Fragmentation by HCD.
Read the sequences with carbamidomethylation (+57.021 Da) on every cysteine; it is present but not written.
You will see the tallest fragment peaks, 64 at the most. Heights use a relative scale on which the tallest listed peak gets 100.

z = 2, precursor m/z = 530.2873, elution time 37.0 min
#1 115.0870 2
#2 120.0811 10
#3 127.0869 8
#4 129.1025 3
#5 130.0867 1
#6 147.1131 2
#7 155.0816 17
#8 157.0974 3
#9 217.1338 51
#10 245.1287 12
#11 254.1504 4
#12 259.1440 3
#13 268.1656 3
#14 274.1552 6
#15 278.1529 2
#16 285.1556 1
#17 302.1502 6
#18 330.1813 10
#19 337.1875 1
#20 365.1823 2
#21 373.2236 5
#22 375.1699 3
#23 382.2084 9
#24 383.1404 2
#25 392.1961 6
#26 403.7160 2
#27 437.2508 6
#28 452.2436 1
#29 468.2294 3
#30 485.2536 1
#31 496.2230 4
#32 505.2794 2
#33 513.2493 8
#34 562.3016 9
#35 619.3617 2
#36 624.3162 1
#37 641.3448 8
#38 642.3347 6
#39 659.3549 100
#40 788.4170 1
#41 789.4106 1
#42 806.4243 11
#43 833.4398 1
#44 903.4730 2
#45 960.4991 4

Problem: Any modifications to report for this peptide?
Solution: Nope.

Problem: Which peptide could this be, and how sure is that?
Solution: VGPFPGLNMK (confidence 99%)

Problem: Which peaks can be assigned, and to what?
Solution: 120.08 [imm(F)], 127.09 [int. GP-CO], 129.10 [a2], 130.09 [y1-NH3], 147.11 [y1], 155.08 [int. GP], 157.10 [b2], 217.13 [int. PF-CO], 245.13 [int. PF], 254.15 [b3], 268.17 [int. PGL], 278.15 [y2], 285.16 [int. GLN], 302.15 [int. GPF], 330.18 [y6^2], 375.17 [y3-NH3], 382.21 [int. PGLN], 392.20 [y3], 403.72 [y7^2], 452.24 [y8^2], 505.28 [y4], 513.25 [int. PGLNM], 562.30 [y5], 642.33 [y6-NH3], 659.35 [y6], 806.42 [y7], 903.47 [y8], 960.50 [y9]

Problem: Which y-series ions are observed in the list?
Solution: y1, y2, y3, y4, y5, y6, y7, y8 and y9.

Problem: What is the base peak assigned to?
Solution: m/z 659.3549 represents y6, namely the last 6 residues (PGLNMK), charge 1+.